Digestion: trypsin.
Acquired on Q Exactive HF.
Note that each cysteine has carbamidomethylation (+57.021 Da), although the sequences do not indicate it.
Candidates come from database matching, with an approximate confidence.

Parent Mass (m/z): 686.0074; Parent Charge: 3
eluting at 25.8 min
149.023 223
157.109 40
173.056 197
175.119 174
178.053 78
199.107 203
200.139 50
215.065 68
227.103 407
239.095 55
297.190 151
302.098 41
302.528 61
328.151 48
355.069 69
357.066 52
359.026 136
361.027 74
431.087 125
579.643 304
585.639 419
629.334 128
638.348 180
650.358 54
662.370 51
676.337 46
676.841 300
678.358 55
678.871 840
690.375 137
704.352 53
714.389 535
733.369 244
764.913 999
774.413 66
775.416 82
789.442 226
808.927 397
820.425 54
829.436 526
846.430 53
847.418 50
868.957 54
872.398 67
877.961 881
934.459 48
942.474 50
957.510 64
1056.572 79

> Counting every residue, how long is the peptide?
Residues: 21.

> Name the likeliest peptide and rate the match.
GDEPETAGSRPLLGGGSAQTR
Certainty: very high

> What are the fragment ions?
175.119 -> y(1)+, 676.337 -> y(7)+, 1056.572 -> y(11)+, 650.358 -> y(13)++, 678.871 -> y(14)++, 714.389 -> y(15)++, 764.913 -> y(16)++, 829.436 -> y(17)++, 877.961 -> y(18)++, 585.639 -> y(18)+++, 942.474 -> y(19)++, 173.056 -> b(2)+, 302.098 -> b(3)+, 157.109 -> y(1)-H2O+, 820.425 -> y(17)-H2O++, 868.957 -> y(18)-H2O++, 199.107 -> internal-EP-CO, 227.103 -> internal-EP, 328.151 -> internal-PET